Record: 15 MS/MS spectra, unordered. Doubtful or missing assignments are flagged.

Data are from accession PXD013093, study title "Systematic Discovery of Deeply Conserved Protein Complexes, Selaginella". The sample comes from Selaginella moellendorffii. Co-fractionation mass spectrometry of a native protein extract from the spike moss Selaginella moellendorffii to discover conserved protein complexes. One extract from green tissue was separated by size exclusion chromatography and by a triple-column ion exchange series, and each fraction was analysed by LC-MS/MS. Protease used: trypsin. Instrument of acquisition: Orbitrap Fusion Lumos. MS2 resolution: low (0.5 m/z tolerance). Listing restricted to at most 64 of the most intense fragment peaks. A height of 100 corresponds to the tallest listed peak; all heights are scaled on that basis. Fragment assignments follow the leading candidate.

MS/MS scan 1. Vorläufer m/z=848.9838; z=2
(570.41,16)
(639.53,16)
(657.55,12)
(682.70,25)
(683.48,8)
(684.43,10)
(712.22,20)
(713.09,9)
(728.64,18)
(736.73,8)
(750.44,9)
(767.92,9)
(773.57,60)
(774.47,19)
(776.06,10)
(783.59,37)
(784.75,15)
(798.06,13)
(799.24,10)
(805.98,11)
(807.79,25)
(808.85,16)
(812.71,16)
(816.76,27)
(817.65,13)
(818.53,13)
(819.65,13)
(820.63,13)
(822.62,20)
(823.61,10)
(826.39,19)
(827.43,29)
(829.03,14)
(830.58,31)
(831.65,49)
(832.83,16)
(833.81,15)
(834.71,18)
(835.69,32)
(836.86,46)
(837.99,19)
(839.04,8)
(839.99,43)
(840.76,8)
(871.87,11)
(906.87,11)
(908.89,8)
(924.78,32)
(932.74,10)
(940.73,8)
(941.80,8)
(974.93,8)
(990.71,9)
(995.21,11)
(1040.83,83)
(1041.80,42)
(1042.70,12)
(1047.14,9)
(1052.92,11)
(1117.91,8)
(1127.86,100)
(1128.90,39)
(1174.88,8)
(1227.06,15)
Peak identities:
- y(7), 773.57
- y(10), 1040.83
- y(11), 1127.86
- y(12), 1227.06
- b(5), 570.41
- b(6), 657.55
- b(9), 924.78
- b(6)-H2O, 639.53
- b(7)-H2O, 736.73
- b(8)-H2O, 835.69
- precursor-H2O++, 839.99
- y(7) M+1, 774.47
- y(10) M+1, 1041.80
- y(11) M+1, 1128.90
First choice: LQTQVSPVAPSVTTLR
How sure: 90%
Also possible: none in contention

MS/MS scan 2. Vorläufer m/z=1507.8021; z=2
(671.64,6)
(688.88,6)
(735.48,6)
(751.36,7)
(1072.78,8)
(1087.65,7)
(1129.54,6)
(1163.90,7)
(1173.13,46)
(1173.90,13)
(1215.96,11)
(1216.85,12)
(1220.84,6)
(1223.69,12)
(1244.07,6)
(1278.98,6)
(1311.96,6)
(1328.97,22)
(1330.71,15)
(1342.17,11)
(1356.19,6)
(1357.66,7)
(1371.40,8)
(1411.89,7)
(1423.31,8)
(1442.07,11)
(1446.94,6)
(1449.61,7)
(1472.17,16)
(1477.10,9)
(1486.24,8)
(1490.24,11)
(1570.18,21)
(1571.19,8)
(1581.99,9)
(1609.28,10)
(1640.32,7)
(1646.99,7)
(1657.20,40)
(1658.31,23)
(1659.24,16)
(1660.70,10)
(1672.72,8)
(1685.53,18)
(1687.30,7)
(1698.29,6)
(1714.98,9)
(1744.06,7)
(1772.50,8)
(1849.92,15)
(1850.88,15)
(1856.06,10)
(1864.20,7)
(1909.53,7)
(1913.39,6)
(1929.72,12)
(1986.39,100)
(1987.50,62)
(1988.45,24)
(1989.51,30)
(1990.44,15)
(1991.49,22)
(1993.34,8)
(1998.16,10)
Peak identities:
- y(10), 1215.96
- y(11), 1328.97
- y(12), 1442.07
- y(14), 1570.18
- y(15), 1657.20
- b(6), 671.64
- b(17), 1687.30
- y(11)-NH3, 1311.96
- y(22)-H2O++, 1163.90
- y(14) M+1, 1571.19
- y(15) M+1, 1658.31
First choice: ELLITTPGLGSYISGAILFEETLYQSAK
How sure: 60%
Also possible: none in contention

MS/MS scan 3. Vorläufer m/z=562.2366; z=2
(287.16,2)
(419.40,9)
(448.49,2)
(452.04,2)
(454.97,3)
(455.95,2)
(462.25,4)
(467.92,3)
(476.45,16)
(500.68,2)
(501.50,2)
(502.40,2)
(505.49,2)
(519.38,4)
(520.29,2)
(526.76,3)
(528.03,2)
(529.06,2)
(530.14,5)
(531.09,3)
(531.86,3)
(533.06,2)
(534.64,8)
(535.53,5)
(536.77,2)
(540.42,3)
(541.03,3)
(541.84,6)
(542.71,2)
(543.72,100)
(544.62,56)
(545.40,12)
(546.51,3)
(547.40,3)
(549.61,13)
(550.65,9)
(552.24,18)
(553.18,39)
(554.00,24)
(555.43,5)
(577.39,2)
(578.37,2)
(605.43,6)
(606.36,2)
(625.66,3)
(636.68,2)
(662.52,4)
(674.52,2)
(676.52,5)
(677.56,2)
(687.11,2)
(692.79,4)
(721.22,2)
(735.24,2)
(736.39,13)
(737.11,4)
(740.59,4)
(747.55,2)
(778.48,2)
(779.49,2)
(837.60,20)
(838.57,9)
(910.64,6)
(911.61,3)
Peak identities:
- y(4), 462.25
- y(5), 577.39
- y(6), 740.59
- y(7), 837.60
- y(7)++, 419.40
- y(8)++, 476.45
- b(5), 547.40
- b(6), 662.52
- precursor-H2O++, 553.18
- y(7) M+1, 838.57
First choice: GDNPYDTADR
How sure: 99%
Also possible: none in contention

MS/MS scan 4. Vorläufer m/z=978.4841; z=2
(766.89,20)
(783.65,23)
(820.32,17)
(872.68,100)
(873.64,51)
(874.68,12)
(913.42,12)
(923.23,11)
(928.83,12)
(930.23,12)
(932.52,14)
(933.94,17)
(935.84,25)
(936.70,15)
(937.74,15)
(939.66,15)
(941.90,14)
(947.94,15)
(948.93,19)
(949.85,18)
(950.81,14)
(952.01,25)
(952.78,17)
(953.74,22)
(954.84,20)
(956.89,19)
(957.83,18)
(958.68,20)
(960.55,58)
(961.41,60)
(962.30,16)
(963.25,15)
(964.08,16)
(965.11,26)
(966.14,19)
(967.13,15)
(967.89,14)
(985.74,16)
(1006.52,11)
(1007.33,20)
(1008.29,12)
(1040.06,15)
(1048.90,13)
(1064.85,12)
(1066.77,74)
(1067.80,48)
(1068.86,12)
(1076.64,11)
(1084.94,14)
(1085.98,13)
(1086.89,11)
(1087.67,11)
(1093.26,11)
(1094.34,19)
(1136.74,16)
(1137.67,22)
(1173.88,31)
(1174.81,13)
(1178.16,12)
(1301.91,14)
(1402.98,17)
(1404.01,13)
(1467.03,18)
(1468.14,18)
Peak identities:
- y(7), 872.68
- y(8), 985.74
- y(10), 1173.88
- y(12), 1301.91
- y(13), 1402.98
- b(8), 783.65
- b(10)-H2O, 953.74
- b(11)-H2O, 1066.77
- y(7) M+1, 873.64
- b(11)-H2O M+1, 1067.80
- y(10) M+1, 1174.81
- y(13) M+1, 1404.01
First choice: [Gln->pyro-Glu]-QDITITGASTLPQDEVER
How sure: 90%
Also possible: none in contention

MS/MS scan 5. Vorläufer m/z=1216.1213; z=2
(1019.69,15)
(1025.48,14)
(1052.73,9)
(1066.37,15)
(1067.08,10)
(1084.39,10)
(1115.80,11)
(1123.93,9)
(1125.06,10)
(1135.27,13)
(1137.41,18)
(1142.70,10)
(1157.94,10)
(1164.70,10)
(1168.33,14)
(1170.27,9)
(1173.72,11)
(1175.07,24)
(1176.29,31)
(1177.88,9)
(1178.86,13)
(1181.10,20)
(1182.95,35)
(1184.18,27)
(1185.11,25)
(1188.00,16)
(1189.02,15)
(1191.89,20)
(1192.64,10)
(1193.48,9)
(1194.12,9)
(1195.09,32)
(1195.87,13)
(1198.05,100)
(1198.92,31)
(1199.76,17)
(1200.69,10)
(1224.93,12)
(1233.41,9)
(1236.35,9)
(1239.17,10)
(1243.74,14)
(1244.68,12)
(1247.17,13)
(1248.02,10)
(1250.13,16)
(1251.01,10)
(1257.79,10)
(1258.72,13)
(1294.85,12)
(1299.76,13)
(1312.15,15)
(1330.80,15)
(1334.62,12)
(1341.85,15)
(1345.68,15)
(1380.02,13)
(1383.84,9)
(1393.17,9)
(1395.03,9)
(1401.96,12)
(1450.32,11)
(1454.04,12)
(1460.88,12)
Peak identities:
- b(9), 1025.48
First choice: VFFPYTQAATMLLDLGIDPYR
How sure: 60%
Also possible: none in contention

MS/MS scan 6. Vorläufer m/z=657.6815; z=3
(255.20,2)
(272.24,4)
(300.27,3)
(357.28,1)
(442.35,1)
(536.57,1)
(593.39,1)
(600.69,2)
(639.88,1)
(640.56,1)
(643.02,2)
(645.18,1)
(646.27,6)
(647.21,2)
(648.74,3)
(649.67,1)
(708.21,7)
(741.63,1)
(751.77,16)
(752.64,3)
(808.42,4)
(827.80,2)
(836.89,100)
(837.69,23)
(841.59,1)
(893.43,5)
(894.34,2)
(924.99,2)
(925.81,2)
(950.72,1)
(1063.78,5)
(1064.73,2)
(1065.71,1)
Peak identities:
- y(11)++, 600.69
- y(13)++, 708.21
- y(14)++, 751.77
- y(15)++, 808.42
- y(16)++, 836.89
- y(17)++, 893.43
- b(2), 300.27
First choice: WIGLSSQQTERPELGAAK
How sure: 90%
Also possible: none in contention

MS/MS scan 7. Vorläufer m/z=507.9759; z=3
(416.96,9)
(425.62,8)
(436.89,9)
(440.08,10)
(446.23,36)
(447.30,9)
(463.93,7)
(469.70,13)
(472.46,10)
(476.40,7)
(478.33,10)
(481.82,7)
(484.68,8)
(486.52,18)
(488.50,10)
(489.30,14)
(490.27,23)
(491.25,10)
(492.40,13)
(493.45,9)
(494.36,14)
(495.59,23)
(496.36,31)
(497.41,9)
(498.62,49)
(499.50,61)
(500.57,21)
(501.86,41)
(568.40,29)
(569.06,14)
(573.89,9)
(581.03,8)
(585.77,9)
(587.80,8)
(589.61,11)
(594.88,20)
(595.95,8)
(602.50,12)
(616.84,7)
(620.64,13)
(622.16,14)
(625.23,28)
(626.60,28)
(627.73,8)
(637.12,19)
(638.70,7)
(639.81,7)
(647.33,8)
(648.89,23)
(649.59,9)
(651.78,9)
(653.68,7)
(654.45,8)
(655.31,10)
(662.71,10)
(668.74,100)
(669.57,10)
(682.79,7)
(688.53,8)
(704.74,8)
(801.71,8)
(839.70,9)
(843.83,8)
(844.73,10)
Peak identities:
- y(4), 486.52
- y(11)++, 625.23
- y(12)++, 668.74
- y(6)-H2O, 653.68
- y(12)+++ or b(9)-H2O++, 446.23
- b(11)++ or y(10)++, 568.40
First choice: DASILHTIGKVVIR
How sure: 90%
Also possible: none in contention

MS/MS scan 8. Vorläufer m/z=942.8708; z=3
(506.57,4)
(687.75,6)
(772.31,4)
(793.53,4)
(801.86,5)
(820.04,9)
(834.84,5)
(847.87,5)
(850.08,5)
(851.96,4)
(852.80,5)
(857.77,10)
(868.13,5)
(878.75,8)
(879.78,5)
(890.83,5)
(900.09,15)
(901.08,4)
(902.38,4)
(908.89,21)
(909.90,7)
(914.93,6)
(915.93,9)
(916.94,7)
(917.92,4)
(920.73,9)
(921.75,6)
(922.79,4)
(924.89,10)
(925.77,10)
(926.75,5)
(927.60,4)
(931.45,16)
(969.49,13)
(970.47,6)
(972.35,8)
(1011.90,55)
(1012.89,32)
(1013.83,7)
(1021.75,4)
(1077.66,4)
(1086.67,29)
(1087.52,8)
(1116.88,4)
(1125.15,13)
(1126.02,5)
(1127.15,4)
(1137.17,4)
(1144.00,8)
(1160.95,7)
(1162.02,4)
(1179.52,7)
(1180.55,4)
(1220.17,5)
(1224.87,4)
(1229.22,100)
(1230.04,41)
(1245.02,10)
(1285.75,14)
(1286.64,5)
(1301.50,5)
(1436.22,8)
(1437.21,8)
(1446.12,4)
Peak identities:
- y(8), 801.86
- y(9), 914.93
- y(10), 1011.90
- y(11), 1125.15
- y(14), 1436.22
- y(22)++, 1137.17
- y(25)++, 1285.75
- b(17)++, 908.89
- b(9)-H2O, 920.73
- b(11)-H2O, 1116.88
- b(12)-H2O, 1245.02
- y(10) M+1, 1012.89
- y(11) M+1, 1126.02
- y(14) M+1, 1437.21
First choice: QEIPSTPGQPVKEPTLIPLAVGLLNSK
How sure: 90%
Also possible: none in contention

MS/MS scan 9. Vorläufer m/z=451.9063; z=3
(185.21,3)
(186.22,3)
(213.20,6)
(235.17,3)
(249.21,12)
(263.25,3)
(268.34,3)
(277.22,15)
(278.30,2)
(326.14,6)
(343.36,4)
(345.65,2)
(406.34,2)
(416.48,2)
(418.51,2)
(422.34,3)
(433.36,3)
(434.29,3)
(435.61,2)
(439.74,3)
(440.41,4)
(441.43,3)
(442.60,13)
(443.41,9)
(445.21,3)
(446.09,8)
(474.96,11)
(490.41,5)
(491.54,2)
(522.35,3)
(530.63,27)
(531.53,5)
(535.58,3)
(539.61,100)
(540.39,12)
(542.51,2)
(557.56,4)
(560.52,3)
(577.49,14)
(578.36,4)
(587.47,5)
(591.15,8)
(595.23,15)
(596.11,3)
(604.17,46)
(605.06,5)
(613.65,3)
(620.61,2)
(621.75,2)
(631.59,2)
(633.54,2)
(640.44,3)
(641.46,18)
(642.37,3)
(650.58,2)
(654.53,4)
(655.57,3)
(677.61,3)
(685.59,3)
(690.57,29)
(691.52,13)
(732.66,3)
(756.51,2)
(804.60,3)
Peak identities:
- y(3), 422.34
- y(8)++, 474.96
- y(9)++, 539.61
- b(2), 277.22
- a(2), 249.21
- y(10)++ or b(10)++, 604.17
- precursor-H2O+++, 446.09
First choice: FEELNADLFKK
How sure: 99%
Also possible: none in contention

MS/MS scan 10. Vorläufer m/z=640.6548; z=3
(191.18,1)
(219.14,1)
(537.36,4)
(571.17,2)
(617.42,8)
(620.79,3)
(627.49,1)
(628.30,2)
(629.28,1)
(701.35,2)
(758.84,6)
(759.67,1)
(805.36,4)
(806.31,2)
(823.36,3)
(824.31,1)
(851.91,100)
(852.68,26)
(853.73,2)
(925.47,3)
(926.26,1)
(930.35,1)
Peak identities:
- y(12)++, 758.84
- y(14)++, 851.91
- y(15)+++, 617.42
First choice: AFGEDFLADKLQQFYK
How sure: 90%
Also possible: none in contention

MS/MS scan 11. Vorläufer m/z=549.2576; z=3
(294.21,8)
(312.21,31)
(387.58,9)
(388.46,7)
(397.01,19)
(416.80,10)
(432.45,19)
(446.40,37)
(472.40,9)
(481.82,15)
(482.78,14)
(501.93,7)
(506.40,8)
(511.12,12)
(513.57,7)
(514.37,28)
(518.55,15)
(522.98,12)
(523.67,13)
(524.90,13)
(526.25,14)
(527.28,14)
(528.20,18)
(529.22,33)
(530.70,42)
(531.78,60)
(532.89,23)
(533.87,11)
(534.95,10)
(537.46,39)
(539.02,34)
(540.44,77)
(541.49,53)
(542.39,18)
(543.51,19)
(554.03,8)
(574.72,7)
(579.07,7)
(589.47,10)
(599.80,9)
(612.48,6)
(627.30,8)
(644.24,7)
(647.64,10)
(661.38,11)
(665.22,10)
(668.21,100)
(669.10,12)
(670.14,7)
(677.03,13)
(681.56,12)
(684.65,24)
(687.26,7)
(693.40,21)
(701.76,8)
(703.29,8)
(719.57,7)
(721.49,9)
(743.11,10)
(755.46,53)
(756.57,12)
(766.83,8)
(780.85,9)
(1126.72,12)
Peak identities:
- y(2), 312.21
- y(6), 684.65
- y(7), 755.46
- y(13)++, 719.57
- b(7)++, 397.01
- b(8)++, 446.40
- b(9)++, 481.82
- b(11)++, 574.72
- b(13)++, 668.21
- y(2)-H2O, 294.21
- b(6)-NH3, 661.38
- precursor-H2O+++, 543.51
- y(7) M+1, 756.57
First choice: HAQGFHNVAGEADHR
How sure: 99%
Also possible: none in contention

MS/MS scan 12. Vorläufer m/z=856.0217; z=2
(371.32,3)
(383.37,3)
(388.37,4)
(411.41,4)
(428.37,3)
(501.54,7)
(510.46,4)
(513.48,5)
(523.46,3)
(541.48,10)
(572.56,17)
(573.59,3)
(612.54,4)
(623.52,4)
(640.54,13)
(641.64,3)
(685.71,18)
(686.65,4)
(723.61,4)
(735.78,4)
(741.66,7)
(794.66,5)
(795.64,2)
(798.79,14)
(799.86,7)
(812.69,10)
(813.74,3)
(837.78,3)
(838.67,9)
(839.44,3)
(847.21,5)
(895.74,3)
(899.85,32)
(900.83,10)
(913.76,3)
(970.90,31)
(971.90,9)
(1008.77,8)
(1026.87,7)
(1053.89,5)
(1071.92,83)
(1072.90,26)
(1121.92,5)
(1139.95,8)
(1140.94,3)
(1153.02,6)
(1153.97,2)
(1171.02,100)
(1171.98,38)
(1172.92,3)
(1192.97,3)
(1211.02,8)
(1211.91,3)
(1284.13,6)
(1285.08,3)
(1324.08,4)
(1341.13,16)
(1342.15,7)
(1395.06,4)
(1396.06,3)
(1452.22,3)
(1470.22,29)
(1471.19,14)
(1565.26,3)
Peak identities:
- y(4), 388.37
- y(5), 501.54
- y(6), 572.56
- y(7), 685.71
- y(8), 798.79
- y(9), 899.85
- y(10), 970.90
- y(11), 1071.92
- y(12), 1171.02
- y(13), 1284.13
- y(14), 1341.13
- y(15), 1470.22
- y(15)++, 735.78
- b(4), 428.37
- b(5), 541.48
- b(6), 640.54
- b(7), 741.66
- b(8), 812.69
- b(9), 913.76
- b(10), 1026.87
- b(11), 1139.95
- b(12), 1211.02
- b(14), 1395.06
- b(16), 1565.26
- y(11)-H2O, 1053.89
- y(12)-H2O, 1153.02
- b(4)-NH3, 411.41
- b(5)-H2O, 523.46
- b(6)-NH3, 623.52
- b(7)-H2O, 723.61
- b(8)-H2O, 794.66
- b(9)-H2O, 895.74
- b(10)-H2O, 1008.77
- b(11)-H2O, 1121.92
- b(12)-H2O, 1192.97
- a(5), 513.48
- a(6), 612.54
- precursor-H2O++, 847.21
- y(6) M+1, 573.59
- b(6) M+1, 641.64
- y(7) M+1, 686.65
- b(8) M+1, 813.74
- y(9) M+1, 900.83
- y(10) M+1, 971.90
- y(11) M+1, 1072.90
- b(11) M+1, 1140.94
- y(12) M+1, 1171.98
- b(12) M+1, 1211.91
- y(13) M+1, 1285.08
- y(14) M+1, 1342.15
- b(14) M+1, 1396.06
- y(15) M+1, 1471.19
First choice: LQEGIVTATLLALAGLK
How sure: 99%
Also possible: none in contention

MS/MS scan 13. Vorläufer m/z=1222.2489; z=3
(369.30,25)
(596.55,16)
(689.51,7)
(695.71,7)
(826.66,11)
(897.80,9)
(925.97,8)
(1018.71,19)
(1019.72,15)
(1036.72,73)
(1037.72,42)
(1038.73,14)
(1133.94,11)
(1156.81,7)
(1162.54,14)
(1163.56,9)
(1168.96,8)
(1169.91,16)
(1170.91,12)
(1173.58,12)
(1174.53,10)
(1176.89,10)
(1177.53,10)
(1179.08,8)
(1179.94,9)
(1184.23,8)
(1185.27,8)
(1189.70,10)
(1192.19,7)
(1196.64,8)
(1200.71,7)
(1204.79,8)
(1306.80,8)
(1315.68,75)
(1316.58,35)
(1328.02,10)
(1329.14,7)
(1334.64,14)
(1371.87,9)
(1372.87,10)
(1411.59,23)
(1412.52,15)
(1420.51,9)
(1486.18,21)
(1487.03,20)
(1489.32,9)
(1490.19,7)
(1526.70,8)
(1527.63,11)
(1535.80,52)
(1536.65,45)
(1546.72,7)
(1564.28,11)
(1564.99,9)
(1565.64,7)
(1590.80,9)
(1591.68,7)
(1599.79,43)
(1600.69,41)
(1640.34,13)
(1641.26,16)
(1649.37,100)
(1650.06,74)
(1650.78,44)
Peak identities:
- y(3), 369.30
- y(6), 596.55
- y(7), 695.71
- y(8), 826.66
- y(9), 897.80
- y(13), 1328.02
- y(25)++, 1371.87
- b(7), 689.51
- b(10), 1036.72
- b(13), 1334.64
- b(21)++, 1169.91
- b(26)++, 1420.51
- y(12)-H2O, 1196.64
- b(10)-H2O, 1018.71
- b(10)-H2O M+1, 1019.72
- b(10) M+1, 1037.72
- y(13) M+1, 1329.14
First choice: QMSDAGVSFIPSNTFSYYDQVLDTTAMVGAVPPR
How sure: 90%
Also possible: none in contention

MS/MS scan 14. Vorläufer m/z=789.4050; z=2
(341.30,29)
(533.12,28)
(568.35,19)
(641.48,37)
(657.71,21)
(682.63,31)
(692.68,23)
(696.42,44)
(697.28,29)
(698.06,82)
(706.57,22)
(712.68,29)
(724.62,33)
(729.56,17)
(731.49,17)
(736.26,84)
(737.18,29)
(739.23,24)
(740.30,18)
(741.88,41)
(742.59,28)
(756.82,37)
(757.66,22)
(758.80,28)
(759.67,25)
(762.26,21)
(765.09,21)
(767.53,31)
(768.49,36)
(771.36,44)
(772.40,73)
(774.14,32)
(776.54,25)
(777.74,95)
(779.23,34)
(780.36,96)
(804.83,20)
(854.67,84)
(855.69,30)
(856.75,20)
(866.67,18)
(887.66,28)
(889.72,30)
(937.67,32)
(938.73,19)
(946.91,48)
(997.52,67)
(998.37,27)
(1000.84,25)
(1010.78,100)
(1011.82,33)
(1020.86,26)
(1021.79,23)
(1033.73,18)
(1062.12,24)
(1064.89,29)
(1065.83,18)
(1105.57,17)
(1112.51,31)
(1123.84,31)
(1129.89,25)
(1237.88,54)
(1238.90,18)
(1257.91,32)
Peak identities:
- y(3), 341.30
- y(6), 641.48
- y(7), 712.68
- y(9), 854.67
- y(11), 1010.78
- y(12), 1123.84
- b(5), 568.35
- b(7), 724.62
- b(9), 866.67
- b(10), 937.67
- b(13), 1237.88
- b(7)-H2O, 706.57
- precursor-H2O++, 780.36
- y(9) M+1, 855.69
- b(10) M+1, 938.73
- y(11) M+1, 1011.82
- b(13) M+1, 1238.90
First choice: M[Oxidation]GSYLGVAAASVNPPK
How sure: 90%
Also possible: none in contention

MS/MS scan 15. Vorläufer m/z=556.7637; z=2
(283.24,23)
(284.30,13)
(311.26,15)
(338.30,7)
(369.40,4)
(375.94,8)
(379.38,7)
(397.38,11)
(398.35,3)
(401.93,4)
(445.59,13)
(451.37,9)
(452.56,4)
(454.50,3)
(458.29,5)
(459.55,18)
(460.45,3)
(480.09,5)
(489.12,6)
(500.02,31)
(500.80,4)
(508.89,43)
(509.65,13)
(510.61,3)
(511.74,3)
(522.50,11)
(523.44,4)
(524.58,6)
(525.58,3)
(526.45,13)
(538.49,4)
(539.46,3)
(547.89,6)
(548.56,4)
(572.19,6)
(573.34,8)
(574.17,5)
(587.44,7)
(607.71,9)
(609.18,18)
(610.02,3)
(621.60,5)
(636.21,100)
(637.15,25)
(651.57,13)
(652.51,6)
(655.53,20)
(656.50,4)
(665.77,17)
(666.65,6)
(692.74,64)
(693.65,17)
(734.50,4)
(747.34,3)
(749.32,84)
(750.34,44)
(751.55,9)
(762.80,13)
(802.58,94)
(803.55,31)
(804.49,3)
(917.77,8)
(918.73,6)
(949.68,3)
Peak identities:
- y(3), 379.38
- y(4), 526.45
- y(5), 655.53
- y(6), 802.58
- y(7), 949.68
- b(2), 311.26
- b(3), 458.29
- b(4), 587.44
- b(5), 734.50
- a(2), 283.24
- y(5) M+1, 656.50
- y(6) M+1, 803.55
First choice: YFFEFFGR
How sure: 99%
Also possible: none in contention